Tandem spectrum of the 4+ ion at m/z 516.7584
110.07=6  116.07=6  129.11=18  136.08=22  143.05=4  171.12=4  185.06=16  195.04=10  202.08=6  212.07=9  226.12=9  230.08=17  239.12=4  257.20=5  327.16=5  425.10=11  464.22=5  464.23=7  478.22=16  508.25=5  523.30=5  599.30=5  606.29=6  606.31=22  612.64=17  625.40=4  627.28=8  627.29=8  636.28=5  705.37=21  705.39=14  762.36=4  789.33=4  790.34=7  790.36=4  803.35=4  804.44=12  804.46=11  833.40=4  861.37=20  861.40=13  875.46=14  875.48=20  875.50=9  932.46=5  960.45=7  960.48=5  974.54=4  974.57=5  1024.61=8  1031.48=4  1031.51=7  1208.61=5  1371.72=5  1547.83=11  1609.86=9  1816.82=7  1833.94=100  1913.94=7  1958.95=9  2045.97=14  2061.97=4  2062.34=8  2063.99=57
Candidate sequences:
#1 DNPQTHYYAVAVVKKDTD (confidence 99%)
Mods: none; Measured neutral mass: 2063.004 Da
Fragment annotation: parent = 2063.99, y5 = 606.31, y6 = 705.37, y8 = 875.48, b2 = 230.08, y4 = 478.22, y7 = 804.44, y14 = 1609.86, b2-H2O = 212.07, int. PQTHY = 627.29, int. PQTH = 464.23, b17-NH3 = 1913.94, a2 = 202.08, Imm-H = 110.07, y12 = 1371.72, int. PQT = 327.16, y9 = 974.57, y10++ = 523.30, int. PQTHYY = 790.36

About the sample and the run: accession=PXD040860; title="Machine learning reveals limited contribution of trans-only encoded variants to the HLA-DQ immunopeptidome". Taxonomy: Homo sapiens. Recorded for this sample: run type: fraction series; strain: IHW09100; material: HLA-homozygous B lymphoblastoid cells; medium: RPMI with 15% fetal bovine serum and sodium pyruvate; extract: HLA-DQ-bound peptides (SPVL3 antibody affinity eluate); fraction: RP-HPLC fraction 19. Data were acquired on peptides that had not been treated with a protease. Which instrument? TripleTOF 5600.